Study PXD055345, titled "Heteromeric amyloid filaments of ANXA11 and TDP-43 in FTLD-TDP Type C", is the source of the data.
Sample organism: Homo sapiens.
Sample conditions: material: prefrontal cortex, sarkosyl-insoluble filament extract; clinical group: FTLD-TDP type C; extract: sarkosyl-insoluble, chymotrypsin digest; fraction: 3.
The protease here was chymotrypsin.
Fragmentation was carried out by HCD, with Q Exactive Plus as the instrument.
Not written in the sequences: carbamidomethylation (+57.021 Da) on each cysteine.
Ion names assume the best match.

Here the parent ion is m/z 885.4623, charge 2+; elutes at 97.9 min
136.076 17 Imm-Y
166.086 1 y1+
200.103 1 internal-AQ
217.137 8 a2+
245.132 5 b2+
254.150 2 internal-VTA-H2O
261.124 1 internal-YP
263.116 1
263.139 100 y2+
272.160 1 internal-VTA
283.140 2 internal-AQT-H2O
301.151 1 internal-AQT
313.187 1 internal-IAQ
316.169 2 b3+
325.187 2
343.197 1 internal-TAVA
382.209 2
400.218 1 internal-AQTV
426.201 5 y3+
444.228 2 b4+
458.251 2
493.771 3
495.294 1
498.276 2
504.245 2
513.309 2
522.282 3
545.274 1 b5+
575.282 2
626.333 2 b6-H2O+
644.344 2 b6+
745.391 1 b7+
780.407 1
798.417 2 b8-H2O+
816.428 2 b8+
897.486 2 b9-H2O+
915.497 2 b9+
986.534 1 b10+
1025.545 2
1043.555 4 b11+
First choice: MIAQTVTAVAGLTSYPF
Assignment confidence: 0.99
Mods: none | Chemical formula: C81H128N18O24S | Monoisotopic mass: 1768.9070 Da | Error: +1.7 ppm | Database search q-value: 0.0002 | Protein's organism: Homo sapiens | Neutral mass: 1768.910 Da